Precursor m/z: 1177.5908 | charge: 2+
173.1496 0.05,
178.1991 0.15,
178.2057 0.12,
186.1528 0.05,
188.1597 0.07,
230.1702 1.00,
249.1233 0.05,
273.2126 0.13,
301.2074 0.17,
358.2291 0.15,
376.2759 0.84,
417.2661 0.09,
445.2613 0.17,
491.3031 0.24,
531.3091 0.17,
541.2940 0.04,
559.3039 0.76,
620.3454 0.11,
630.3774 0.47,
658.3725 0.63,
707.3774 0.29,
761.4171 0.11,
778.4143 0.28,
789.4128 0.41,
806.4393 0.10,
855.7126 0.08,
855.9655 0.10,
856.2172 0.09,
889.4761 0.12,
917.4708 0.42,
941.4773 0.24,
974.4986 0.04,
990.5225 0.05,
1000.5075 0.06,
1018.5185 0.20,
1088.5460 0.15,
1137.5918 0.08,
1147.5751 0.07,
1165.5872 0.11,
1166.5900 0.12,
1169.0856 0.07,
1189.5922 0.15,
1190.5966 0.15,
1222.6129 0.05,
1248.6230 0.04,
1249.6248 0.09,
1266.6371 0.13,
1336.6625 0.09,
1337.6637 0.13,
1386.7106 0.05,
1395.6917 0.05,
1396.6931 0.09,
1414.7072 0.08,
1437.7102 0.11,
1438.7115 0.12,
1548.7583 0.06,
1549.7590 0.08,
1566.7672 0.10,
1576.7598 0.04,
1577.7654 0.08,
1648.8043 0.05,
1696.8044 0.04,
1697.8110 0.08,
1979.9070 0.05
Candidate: [TMT6plex]-AGSNVMQTFTFYASEDK[TMT6plex] - very high, 99%
Monoisotopic mass: 2353.1666 Da; Backbone bonds with an ion: 16 of 16; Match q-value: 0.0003; Observed mass: 2353.167 Da; Order taken from the database: none
Annotated peaks:
y1	376.2759
y2	491.3031
y3	620.3454
y4	707.3774
y5	778.4143
y6	941.4773
y7	1088.5460
y8	1189.5922
y9	1336.6625
y10	1437.7102
y12	1696.8044
b1	301.2074
b2	358.2291
b3	445.2613
b4	559.3039
b5	658.3725
b6	789.4128
b7	917.4708
b8	1018.5185
b9	1165.5872
b10	1266.6371
b12	1576.7598
b4-H2O	541.2940
b8-H2O	1000.5075
b9-H2O	1147.5751
b10-H2O	1248.6230
b11-H2O	1395.6917
a1	273.2126
a3	417.2661
a4	531.3091
a5	630.3774
a6	761.4171
a7	889.4761
a8	990.5225
a9	1137.5918
precursor-NH3²⁺	1169.0856
internal TF	249.1233
intact tag	230.1702
b9 isotope	1166.5900
y8 isotope	1190.5966
y9 isotope	1337.6637
y10 isotope	1438.7115
b12 isotope	1577.7654

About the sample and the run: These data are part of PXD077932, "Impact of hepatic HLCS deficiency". The specimen is from Mus musculus. Sample details: run type: fraction series; material: liver; genotype: Hlcs floxed; time: 24 h fasted; tmt mix: eGFP-injected control and iCre-injected Hlcs liver knockout; fraction: 8. The proteins were cleaved with trypsin. Instrument: Orbitrap Fusion Lumos, HCD.